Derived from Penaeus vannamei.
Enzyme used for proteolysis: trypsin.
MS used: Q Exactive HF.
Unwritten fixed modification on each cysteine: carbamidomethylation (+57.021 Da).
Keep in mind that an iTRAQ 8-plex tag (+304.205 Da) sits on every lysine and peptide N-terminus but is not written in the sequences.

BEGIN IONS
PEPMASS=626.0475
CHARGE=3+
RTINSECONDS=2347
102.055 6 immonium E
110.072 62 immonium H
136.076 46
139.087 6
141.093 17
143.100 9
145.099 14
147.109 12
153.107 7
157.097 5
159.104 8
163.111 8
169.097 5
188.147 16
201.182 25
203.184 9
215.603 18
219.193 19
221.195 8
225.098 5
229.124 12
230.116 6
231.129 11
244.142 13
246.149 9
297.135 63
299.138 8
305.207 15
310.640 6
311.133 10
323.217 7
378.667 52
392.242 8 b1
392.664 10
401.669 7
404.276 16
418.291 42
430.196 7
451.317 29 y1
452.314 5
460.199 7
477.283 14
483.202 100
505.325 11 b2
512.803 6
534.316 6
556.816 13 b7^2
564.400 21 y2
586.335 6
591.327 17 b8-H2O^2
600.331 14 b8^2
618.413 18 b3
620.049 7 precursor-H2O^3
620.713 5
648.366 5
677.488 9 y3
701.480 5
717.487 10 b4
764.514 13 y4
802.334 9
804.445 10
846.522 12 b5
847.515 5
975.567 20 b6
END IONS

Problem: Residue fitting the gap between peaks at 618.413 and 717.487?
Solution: The gap is 99.074, which matches valine (V), residue mass 99.068.

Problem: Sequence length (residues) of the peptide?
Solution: Peptide length = 11 residues.

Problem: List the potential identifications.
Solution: SILVEEHSIIK [99%]

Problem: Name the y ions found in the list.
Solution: y1, y2, y3 and y4.

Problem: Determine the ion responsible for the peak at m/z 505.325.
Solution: The ion observed at m/z 505.325 is b2. It represents the first 2 residues (SI), charge 1+.